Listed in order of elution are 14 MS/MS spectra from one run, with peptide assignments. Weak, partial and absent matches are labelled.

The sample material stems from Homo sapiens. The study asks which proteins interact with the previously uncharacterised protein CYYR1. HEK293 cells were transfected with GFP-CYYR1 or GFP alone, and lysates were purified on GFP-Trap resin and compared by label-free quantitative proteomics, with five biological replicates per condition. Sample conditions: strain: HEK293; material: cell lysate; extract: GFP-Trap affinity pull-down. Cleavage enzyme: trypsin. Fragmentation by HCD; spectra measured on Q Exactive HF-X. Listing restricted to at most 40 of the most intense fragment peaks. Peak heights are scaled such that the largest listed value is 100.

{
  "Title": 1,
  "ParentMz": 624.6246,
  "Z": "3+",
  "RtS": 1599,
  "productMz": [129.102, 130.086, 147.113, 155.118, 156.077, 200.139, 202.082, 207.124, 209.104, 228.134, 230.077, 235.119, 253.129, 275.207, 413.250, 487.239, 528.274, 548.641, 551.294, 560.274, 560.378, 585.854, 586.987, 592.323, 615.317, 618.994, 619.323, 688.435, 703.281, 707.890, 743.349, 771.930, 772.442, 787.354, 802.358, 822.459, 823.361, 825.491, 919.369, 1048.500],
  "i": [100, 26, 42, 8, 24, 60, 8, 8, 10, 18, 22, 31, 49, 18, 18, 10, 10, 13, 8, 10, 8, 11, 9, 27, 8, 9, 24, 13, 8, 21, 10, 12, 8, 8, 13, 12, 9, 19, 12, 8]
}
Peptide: NIAHQNKFGEDMPHPH
Probability: 90%
Peak assignments:
200.139	a2
253.129	y2
235.119	y2-H2O
156.077	y1
228.134	b2
919.369	y8
487.239	y4
787.354	y13^2
Probably mixed in: NDTKEDVFVHQTAIKK, charge 3, m/z 625.00; its peaks: y1 147.113, b2 230.077, y2 275.207, y5 560.378, y6 688.435, b7 802.358, y7 825.491

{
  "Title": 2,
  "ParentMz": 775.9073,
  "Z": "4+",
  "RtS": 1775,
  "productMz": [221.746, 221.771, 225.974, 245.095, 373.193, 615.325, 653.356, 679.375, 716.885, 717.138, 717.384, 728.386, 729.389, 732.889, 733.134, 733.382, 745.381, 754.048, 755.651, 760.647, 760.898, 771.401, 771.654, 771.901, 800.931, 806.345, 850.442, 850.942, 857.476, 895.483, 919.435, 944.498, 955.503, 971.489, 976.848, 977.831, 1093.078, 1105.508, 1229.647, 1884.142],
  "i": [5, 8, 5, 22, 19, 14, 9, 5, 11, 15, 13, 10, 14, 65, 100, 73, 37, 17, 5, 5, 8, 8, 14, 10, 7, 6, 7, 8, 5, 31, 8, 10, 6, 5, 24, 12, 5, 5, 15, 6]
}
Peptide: ATPM(ox)PSRPSTTPFIDKKPTSAKPSSTTPR
Probability: 90%
Peak assignments:
733.134	y27^4 13C
733.382	y27^4 13C2
732.889	y27^4
745.381	y7
895.483	y25^3
976.848	y27^3
373.193	y7^2
1229.647	y12
615.325	y12^2
771.654	p-NH3^4
944.498	y9
771.901	p-NH3^4 13C
653.356	y18^3
771.401	p-H2O^4
800.931	y15^2
857.476	y16^2
679.375	y13^2

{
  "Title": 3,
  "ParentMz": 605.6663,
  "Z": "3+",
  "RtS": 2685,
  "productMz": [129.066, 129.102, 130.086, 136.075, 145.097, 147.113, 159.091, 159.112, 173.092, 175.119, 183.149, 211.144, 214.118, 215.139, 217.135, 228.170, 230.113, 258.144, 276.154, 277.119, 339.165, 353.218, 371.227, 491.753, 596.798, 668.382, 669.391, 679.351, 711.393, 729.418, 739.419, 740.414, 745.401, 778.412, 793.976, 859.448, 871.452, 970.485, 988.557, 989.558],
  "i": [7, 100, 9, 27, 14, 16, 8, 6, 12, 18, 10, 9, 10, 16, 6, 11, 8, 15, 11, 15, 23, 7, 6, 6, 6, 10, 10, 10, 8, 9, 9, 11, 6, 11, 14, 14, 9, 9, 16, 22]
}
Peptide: TAVKELSVQNQDLIEK
Probability: 90%
Peak assignments:
129.102	y1-H2O
147.113	y1
258.144	y2-H2O
859.448	y7
145.097	a2
173.092	b2
276.154	y2
729.418	b7
130.086	y1-NH3
970.485	y8-NH3
711.393	b7-H2O
371.227	y3-H2O
745.401	y6

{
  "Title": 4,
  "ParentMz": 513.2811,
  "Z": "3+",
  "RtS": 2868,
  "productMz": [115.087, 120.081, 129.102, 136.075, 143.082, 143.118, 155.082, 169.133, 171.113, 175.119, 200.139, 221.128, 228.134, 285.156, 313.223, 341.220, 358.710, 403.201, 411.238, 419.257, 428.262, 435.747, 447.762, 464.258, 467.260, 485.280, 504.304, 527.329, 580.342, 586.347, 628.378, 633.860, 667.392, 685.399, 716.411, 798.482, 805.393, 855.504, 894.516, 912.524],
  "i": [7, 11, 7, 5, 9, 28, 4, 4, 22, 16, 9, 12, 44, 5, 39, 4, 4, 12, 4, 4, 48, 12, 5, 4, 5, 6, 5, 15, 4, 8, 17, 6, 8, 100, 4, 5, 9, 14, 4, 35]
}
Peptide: AAEPVTFHVPWKR
Probability: 90%
Peak assignments:
175.119	y1
120.081	Imm-F
143.082	b2
586.347	y4
115.087	a2
633.860	y10^2
485.280	y7^2

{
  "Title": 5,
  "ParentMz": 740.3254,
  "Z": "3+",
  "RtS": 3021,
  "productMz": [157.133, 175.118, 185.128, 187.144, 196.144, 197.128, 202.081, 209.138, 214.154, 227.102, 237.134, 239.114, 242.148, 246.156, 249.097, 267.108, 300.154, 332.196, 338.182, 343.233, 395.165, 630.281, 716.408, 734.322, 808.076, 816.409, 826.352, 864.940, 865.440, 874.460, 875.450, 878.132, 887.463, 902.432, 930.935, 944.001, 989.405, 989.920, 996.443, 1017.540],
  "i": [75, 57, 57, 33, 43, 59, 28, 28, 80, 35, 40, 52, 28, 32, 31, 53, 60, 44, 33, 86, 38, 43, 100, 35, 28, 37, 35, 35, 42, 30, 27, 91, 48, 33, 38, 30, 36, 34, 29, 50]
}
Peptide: QIYYSDKYFDEHYEYR
Probability: 90%
Peak assignments:
214.154	a2
175.118	y1
630.281	y4
989.405	y14^2
734.322	p-H2O^3
826.352	y12^2
338.182	y2
242.148	b2

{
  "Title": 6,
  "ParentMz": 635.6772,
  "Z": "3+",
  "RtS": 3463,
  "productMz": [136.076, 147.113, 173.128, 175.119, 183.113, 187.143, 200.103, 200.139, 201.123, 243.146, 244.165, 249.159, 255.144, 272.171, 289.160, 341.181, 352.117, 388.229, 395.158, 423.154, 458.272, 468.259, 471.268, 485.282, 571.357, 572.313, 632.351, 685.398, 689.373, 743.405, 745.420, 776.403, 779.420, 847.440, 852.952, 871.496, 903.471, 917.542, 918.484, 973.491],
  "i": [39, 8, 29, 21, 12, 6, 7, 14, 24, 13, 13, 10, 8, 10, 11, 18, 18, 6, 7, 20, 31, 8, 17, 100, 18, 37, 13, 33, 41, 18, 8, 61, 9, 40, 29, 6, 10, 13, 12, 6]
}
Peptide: VTFGNRVTSSLGDIPVSR
Probability: 90%
Peak assignments:
458.272	y4
173.128	a2
852.952	y16^2
201.123	b2
175.119	y1
743.405	y7
571.357	y5
471.268	internal-NRVT
183.113	b2-H2O
903.471	y17^2
779.420	y15^2

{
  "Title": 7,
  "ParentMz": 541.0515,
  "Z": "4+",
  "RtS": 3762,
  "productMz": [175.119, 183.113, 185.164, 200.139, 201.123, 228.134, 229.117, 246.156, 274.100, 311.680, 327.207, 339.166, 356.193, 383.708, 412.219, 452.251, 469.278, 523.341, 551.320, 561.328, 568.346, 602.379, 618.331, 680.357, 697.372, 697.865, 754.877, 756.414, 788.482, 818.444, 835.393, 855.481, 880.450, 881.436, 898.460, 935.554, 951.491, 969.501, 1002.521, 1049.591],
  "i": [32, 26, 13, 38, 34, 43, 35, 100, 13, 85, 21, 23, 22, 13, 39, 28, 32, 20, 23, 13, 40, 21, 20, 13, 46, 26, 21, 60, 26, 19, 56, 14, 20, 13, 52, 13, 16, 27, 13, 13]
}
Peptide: GRIPVLSWIHPESQATITR
Probability: 60%
Lower-ranked matches: another sequence or form (prob. 40%)
Peak assignments:
175.119	y1
754.877	y13-NH3^2
618.331	y11-NH3^2
523.341	b5
1002.521	y9
561.328	y5

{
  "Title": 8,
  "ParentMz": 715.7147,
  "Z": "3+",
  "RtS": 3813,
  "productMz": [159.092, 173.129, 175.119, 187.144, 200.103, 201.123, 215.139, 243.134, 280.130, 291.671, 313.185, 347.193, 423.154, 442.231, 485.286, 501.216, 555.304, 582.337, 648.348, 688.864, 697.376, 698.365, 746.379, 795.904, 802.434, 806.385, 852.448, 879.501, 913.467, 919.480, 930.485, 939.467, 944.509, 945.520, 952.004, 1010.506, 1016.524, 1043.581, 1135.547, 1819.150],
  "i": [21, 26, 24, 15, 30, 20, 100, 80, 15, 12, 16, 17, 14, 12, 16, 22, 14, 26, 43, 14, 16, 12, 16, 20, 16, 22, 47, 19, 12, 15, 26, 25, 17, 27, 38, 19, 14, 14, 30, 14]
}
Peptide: LEAQLVDLKSELTETQAEK
Probability: 99%
Peak assignments:
215.139	a2
243.134	b2
852.448	y15^2
952.004	y17^2
200.103	internal-AQ
1135.547	y10
806.385	y7
795.904	y14^2
347.193	y3
313.185	internal-AQL
746.379	y13^2
919.480	y8
555.304	b5
1016.524	y18^2
688.864	y12^2
442.231	b4

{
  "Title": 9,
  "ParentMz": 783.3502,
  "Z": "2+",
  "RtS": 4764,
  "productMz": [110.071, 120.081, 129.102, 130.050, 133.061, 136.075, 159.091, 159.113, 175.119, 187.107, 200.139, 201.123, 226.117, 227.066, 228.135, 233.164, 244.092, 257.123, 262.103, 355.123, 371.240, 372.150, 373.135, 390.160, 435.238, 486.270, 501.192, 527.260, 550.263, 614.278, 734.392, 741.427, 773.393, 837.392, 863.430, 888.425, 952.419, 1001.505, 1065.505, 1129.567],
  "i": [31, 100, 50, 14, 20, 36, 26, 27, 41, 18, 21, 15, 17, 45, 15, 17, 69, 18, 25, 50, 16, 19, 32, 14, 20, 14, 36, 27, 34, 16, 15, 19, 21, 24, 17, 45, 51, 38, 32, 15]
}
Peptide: (ac)-SDQQLDCALDLM(ox)R
Probability: 99%
Peak assignments:
952.419	y8
355.123	b3-H2O
227.066	b2-H2O
888.425	y8-CH4SO
175.119	y1
1001.505	y9-CH4SO
501.192	b4
550.263	y4
373.135	b3
1065.505	y9
837.392	y7
773.393	y7-CH4SO
435.238	y3
372.150	internal-DQQ
614.278	b5
371.240	y3-CH4SO
1129.567	y10-CH4SO
734.392	y6
130.050	b1
486.270	y4-CH4SO

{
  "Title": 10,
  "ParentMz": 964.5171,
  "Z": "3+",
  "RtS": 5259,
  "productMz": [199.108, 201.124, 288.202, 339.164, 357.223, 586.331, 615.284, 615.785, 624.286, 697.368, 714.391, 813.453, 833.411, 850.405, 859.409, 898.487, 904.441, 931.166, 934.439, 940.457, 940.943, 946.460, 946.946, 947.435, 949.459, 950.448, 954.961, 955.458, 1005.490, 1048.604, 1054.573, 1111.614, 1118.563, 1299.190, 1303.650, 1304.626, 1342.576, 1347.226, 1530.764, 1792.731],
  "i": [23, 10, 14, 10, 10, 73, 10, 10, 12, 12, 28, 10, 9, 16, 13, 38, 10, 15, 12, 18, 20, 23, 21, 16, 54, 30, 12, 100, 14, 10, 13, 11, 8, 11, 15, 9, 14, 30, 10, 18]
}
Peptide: TPPPELLQTLTAVGGIGQLTAAKEESGGR
Probability: 90%
Peak assignments:
898.487	y27^3
1347.226	y27^2
199.108	b2
1303.650	y13
1005.490	y10
1530.764	y16
904.441	y9
833.411	y8
1118.563	y11

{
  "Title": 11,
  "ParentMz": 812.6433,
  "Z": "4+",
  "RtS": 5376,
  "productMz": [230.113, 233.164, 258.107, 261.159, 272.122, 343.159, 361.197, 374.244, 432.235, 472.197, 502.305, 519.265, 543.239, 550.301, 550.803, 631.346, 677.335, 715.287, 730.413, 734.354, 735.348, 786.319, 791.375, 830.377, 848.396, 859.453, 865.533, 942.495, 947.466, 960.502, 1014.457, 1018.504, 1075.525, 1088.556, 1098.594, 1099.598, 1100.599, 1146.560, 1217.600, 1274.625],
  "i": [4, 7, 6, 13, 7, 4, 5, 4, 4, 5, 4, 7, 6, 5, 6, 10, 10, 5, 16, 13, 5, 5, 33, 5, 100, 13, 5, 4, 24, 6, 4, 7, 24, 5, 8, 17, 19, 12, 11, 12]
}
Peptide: FLLQEVETQEGLGDAEAEAAAGAVGGGGTSAWR
Probability: 99%
Peak assignments:
848.396	y9
791.375	y8
1075.525	y12
947.466	y10
730.413	b6
734.354	y7
859.453	b7
261.159	b2
1146.560	y13
1274.625	b11
1217.600	b10
677.335	y6
631.346	b5
519.265	y4
233.164	a2
1018.504	y11
272.122	internal-AEA
258.107	internal-QE
960.502	b8
1088.556	b9
361.197	y2
830.377	y9-H2O
502.305	b4
230.113	internal-TQ
343.159	internal-GLGD
374.244	b3
942.495	b8-H2O
432.235	y3

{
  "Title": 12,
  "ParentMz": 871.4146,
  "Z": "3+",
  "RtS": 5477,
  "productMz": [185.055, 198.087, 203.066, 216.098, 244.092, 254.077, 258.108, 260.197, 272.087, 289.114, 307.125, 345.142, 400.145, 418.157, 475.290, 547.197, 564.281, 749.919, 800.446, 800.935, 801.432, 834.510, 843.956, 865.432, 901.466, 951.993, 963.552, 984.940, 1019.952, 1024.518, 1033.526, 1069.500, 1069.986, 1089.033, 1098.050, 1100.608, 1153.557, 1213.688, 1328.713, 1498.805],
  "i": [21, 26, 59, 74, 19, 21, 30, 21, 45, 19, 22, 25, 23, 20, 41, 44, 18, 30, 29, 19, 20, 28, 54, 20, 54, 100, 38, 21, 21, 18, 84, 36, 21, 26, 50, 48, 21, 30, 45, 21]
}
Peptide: DSSQEYTDSTGIDLHEFLVNTLK
Probability: 99%
Peak assignments:
951.993	y17^2
1033.526	y18^2
216.098	internal-SQ
203.066	b2
901.466	y16^2
843.956	y15^2
1098.050	y19^2
1100.608	y9
272.087	b3-H2O
1328.713	y11
547.197	b5
475.290	y4
963.552	y8
1069.500	b19^2
1213.688	y10
258.108	internal-QE
749.919	y13^2
800.446	y14^2
834.510	y7
198.087	internal-SQ-H2O
1089.033	y19-H2O^2
345.142	internal-SQE
400.145	b4-H2O
185.055	b2-H2O
260.197	y2
1498.805	y13
1019.952	b18^2
1153.557	y20-NH3^2
418.157	b4
1024.518	y18-H2O^2

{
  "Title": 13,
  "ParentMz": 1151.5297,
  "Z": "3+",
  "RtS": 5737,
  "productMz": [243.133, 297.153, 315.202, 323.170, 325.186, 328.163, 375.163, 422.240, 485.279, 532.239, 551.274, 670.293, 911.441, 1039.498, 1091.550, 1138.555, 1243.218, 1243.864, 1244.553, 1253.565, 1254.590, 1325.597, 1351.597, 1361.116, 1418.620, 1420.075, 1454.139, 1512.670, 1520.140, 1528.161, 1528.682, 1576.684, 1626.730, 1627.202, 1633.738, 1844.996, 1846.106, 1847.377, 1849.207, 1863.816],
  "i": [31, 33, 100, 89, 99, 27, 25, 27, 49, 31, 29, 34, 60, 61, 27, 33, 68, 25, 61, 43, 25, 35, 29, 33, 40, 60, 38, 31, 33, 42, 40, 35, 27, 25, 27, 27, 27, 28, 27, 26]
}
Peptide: ISPTFADAYSNMGNTLKEMQDVQGALQCYTR
Probability: 90%
Peak assignments:
1039.498	y9
911.441	y8
1253.565	y11
1418.620	y25^2
1454.139	y26^2
1325.597	y23^2
670.293	y5
1138.555	y10
1361.116	y24^2
1512.670	y13
532.239	internal-PTFAD
1626.730	y29^2

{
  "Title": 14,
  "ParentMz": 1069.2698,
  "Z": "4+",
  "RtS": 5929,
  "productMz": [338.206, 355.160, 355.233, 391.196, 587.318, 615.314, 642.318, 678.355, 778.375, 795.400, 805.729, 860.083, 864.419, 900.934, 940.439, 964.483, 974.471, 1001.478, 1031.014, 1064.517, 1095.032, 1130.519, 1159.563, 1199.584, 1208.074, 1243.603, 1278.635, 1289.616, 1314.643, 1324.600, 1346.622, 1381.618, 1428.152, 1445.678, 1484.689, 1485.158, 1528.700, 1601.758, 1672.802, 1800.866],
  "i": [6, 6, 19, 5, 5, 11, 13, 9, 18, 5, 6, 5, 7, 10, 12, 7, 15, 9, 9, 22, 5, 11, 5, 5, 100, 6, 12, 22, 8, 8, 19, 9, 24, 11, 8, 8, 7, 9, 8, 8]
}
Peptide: RLQEDPPAGVSGAPSENNIMVWNAVIFGPEGTPFEDGTFK
Probability: 60%
Lower-ranked matches: another sequence or form (prob. 40%)
Peak assignments:
642.318	b5
940.439	y8
1278.635	b13
1445.678	b15-NH3
1381.618	y13
1324.600	y12
1528.700	y14
964.483	b9